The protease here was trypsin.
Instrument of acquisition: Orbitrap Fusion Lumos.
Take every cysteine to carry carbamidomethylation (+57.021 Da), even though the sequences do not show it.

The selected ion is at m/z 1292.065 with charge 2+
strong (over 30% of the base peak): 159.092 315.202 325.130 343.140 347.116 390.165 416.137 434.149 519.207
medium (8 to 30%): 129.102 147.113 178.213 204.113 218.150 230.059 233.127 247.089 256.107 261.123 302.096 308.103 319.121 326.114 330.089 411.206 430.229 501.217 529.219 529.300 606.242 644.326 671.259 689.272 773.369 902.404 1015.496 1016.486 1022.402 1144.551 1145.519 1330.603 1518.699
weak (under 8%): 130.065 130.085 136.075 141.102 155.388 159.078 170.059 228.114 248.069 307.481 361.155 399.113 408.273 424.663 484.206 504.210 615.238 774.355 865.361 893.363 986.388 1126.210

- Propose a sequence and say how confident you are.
  WCSLPYEESTWELEEDVDPAK (confident, 99%)

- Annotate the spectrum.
  315.20	y_3+
159.09	Imm-W
416.14	b_3-H2O+
347.12	b_2+
434.15	b_3+
390.17	internal PYE
519.21	internal PYEE
233.13	internal PY-CO
902.40	y_8+
319.12	a_2+
644.33	y_6+
501.22	internal ELEE
773.37	y_7+
261.12	internal PY
1015.50	y_9+
529.30	y_5+
430.23	y_4+
529.22	b_4-H2O+
147.11	y_1+
1518.70	y_13+
1330.60	y_11+
218.15	y_2+
606.24	internal PYEES
129.10	y_1-H2O+
230.06	internal CS-H2O
504.21	internal ESTW
248.07	internal CS
361.16	internal CSL
130.09	y_1-NH3+
136.08	Imm-Y

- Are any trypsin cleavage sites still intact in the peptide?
  None.